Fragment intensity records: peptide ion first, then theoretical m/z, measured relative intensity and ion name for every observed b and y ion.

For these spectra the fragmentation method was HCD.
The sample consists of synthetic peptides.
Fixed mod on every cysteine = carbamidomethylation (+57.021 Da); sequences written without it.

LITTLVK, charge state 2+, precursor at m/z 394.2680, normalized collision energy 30
<pre>
147.113;11 y1
227.175;13 b2
246.181;18 y2
328.223;1 b3
337.726;1 y6(2+)
359.265;9 y3
429.271;3 b4
460.313;9 y4
542.355;1 b5
561.361;100 y5
674.445;25 y6
</pre>

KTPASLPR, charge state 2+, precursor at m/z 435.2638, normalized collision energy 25
<pre>
175.119;1 y1
230.150;19 b2
272.166;1 y5(2+)
272.172;1 y2
320.692;48 y6(2+)
371.216;10 y7(2+)
385.256;1 y3
398.240;1 b4
472.288;5 y4
543.325;4 y5
598.356;1 b6
640.378;100 y6
741.425;16 y7
</pre>

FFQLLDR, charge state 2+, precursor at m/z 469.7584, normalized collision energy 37
<pre>
175.119;100 y1
258.661;1 y4(2+)
290.146;23 y2
295.144;11 b2
403.230;45 y3
423.203;5 b3
516.314;82 y4
644.373;96 y5
791.441;37 y6
</pre>

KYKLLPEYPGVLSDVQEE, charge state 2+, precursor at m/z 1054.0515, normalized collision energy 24
<pre>
148.060;8 y1
405.162;12 y3
420.261;5 b3
504.230;6 y4
533.345;8 b4
646.429;65 b5
706.289;5 y6
802.440;16 b14(2+)
819.373;11 y7
851.974;11 b15(2+)
872.524;6 b7
916.004;59 b16(2+)
980.525;100 b17(2+)
990.004;7 y17(2+)
1035.587;38 b8
1072.516;35 y10
1235.579;7 y11
1288.730;8 b11
1401.814;7 b12
1461.674;18 y13
</pre>

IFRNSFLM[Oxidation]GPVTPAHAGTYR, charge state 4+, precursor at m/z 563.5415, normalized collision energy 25
<pre>
175.119;1 y1
261.160;2 b2
338.182;1 y2
352.677;4 y6(2+)
383.206;7 b6(2+)
390.540;18 y11(3+)
409.547;7 y12(3+)
417.261;2 b3
436.722;13 y8(2+)
439.748;5 b7(2+)
458.559;22 y13(3+)
487.246;27 y9(2+)
496.251;19 y4
496.254;19 y14(3+)
513.266;9 b8(2+)
531.304;1 b4
536.780;8 y10(2+)
541.776;6 b9(2+)
545.277;3 y15(3+)
562.292;1 b15(3+)
567.289;7 y5
585.307;51 y11(2+)
613.817;100 y12(2+)
618.336;5 b5
664.335;8 y18(3+)
687.335;48 y13(2+)
704.347;3 y6
713.358;10 y19(3+)
743.877;8 y14(2+)
765.404;43 b6
817.411;1 y15(2+)
872.437;28 y8
878.488;27 b7
973.485;5 y9
1025.524;7 b8
1072.553;1 y10
1082.545;6 b9
1169.606;1 y11
</pre>

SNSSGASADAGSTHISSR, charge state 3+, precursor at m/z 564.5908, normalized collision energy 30
<pre>
175.119;12 y1
202.082;93 b2
262.151;10 y2
289.114;17 b3
349.183;39 y3
422.717;10 y8(2+)
458.236;33 y9(2+)
462.267;21 y4
515.749;42 y10(2+)
551.268;37 y11(2+)
594.784;100 y12(2+)
599.326;17 y5
630.302;39 y13(2+)
658.813;78 y14(2+)
700.374;18 y6
702.329;71 y15(2+)
745.845;63 y16(2+)
787.406;17 y7
844.427;49 y8
915.464;30 y9
1030.491;38 y10
1101.528;16 y11
1188.560;14 y12
</pre>

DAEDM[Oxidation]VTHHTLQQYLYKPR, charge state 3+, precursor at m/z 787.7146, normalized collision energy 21
<pre>
272.172;38 y2
563.330;47 y4
577.233;23 b10(2+)
633.775;49 b11(2+)
655.367;36 y10(2+)
676.414;58 y5
697.804;74 b12(2+)
723.896;43 y11(2+)
761.833;100 b13(2+)
792.426;19 y12(2+)
839.477;39 y6
842.950;81 y13(2+)
843.365;52 b14(2+)
899.907;63 b15(2+)
915.351;19 b8
966.001;17 y15(2+)
967.536;26 y7
981.439;43 b16(2+)
1023.515;46 y16(2+)
1045.486;29 b17(2+)
1088.036;22 y17(2+)
1095.595;26 y8
1266.542;15 b11
</pre>

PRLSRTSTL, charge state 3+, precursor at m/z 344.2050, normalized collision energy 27
<pre>
127.584;1 b2(2+)
132.102;40 y1
233.150;3 y2
254.161;4 b2
305.693;6 b5(2+)
356.217;5 b6(2+)
399.733;35 b7(2+)
450.257;100 b8(2+)
467.277;1 y8(2+)
577.330;1 y5
664.362;1 y6
798.458;1 b7
</pre>

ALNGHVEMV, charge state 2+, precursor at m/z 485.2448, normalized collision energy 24
<pre>
118.086;88 y1
185.128;67 b2
247.130;15 b5(2+)
249.127;25 y2
721.363;61 b7
785.361;88 y7
852.403;100 b8
</pre>

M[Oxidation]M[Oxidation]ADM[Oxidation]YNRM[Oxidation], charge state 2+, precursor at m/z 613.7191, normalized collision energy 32
<pre>
166.053;45 y1
295.078;77 b2
322.154;32 y2
436.197;48 y3
599.261;72 y4
746.296;42 y5
861.323;70 y6
932.360;100 y7
</pre>

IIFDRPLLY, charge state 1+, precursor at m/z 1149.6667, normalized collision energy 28
<pre>
227.175;4 b2
295.165;3 y2
489.271;3 b4
505.302;17 y4
645.372;67 b5
661.403;100 y5
776.430;4 y6
855.509;5 b7
968.593;43 b8
</pre>

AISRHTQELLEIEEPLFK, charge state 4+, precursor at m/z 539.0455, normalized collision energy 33
<pre>
147.113;12 y1
185.128;4 b2
252.663;9 y4(2+)
294.181;26 y2
397.717;6 b7(2+)
407.265;7 y3
462.238;86 b8(2+)
504.318;44 y4
518.780;100 b9(2+)
565.320;2 b5
575.322;35 b10(2+)
633.361;15 y5
639.844;52 b11(2+)
666.368;4 b6
696.386;2 b12(2+)
744.403;11 y12(2+)
762.403;30 y6
794.427;4 b7
875.487;10 y7
923.469;11 b8
1004.530;1 y8
1036.553;10 b9
1149.637;2 b10
1278.680;2 b11
</pre>

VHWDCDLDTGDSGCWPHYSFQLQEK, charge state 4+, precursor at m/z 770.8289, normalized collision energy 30
<pre>
147.113;16 y1
237.135;43 b2
276.155;8 y2
404.214;5 y3
407.153;17 b6(2+)
423.214;19 b3
517.298;7 y4
538.241;9 b4
590.293;21 y9(2+)
638.820;24 y10(2+)
698.271;6 b5
731.859;10 y11(2+)
792.425;9 y6
811.875;8 y12(2+)
813.298;100 b6
840.385;31 y13(2+)
879.457;19 y7
883.901;73 y14(2+)
926.383;25 b7
941.415;35 y15(2+)
969.926;56 y16(2+)
1020.449;29 y17(2+)
1041.409;37 b8
1077.963;19 y18(2+)
1179.579;8 y9
1276.632;56 y10
</pre>